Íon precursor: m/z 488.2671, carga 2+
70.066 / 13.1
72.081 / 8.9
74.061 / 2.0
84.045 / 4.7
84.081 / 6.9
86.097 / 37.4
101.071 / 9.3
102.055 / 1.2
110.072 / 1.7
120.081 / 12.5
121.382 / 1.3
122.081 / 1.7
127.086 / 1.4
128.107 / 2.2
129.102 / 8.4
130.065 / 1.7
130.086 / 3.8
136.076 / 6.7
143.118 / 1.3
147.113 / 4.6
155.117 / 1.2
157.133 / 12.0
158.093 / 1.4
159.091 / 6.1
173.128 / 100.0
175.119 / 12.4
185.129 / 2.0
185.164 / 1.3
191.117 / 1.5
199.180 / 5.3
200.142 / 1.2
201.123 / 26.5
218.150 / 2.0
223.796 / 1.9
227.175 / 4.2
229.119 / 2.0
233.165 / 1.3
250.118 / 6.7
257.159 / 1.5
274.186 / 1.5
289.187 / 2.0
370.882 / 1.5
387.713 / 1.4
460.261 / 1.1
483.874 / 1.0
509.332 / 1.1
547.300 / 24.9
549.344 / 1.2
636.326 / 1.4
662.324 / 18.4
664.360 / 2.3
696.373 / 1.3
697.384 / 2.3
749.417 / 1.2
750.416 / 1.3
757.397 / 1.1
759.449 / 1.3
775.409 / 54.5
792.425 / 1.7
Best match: TVLDSWVR
Certainty: 0.99
PTMs: none; Calculated mass: 974.5185 Da; Error: +1.1 ppm; Backbone bonds with an ion: 6 of 7; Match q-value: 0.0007; Source protein: ATP synthase subunit 4 (BJF96_g2123, A0A2J8DAR9); Residues: 185-192; Protein's organism: Verticillium dahliae; Order not shown by the fragments: T1-V2
Marked peaks: V immonium (72.081) | a1+ (74.061) | L/I immonium (86.097) | y1-NH3+ (158.093) | W immonium (159.091) | a2+ (173.128) | y1+ (175.119) | b2+ (201.123) | int. LD (229.119) | y2-NH3+ (257.159) | y2+ (274.186) | y3+ (460.261) | y4+ (547.300) | y5+ (662.324) | y6-H2O+ (757.397) | y6+ (775.409)

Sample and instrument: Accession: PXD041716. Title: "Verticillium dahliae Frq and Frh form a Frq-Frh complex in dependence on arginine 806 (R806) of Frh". The biological source of the sample is Verticillium dahliae JR2. Sample conditions: strain: JR2; material: mycelium; medium: simulated xylem medium; time: 2 days; extract: GFP pull-down eluate. Protein digestion was performed with trypsin. Spectrometer: Q Exactive HF. The peak lists were processed by MaxQuant, which moves fragments of known charge to their 1+ m/z.